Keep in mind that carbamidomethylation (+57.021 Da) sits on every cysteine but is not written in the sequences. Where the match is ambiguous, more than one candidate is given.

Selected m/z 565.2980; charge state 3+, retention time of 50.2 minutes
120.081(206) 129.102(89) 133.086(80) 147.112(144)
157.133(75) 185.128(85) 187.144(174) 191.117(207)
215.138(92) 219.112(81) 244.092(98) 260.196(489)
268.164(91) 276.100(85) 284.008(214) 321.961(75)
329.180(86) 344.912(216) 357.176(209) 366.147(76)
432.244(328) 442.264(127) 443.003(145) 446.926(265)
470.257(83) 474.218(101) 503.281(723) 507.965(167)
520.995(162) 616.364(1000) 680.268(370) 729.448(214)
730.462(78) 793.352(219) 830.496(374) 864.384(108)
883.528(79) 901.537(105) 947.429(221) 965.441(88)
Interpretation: AFM(ox)QGEIATILAGDIK
Estimated confidence: 99%
Not ruled out: none found
Mods: oxidation on M3
Calculated mass: 1692.8757 Da
Intensity explained: 77%
Protein: Interferon regulatory factor 2-binding protein 1 (IRF2BP1, Q8IU81)
Protein positions: 562-577
Species: Homo sapiens
Explained peaks: 147.112: y_1 +K, 260.196: y_2 +I, 432.244: y_4 +GD, 503.281: y_5 +A, 616.364: y_6 +L, 729.448: y_7 +I, 830.496: y_8 +T, 901.537: y_9 +A, 219.112: b_2 +AF, 366.147: b_3 +M(ox), 680.268: b_6 +QGE, 793.352: b_7 +I, 864.384: b_8 +A, 965.441: b_9 +T, 129.102: y_1-H2O, 883.528: y_9-H2O, 442.264: y_9-H2O++, 947.429: b_9-H2O, 191.117: a_2, 157.133: internal IA-CO, 185.128: internal IA, 187.144: internal TI-CO, 215.138: internal TI, 244.092: internal AGD, 276.100: internal M(ox)Q, 357.176: internal LAGD, 120.081: F immonium

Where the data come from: The biological material was derived from Homo sapiens. MS2 fragmentation method: HCD.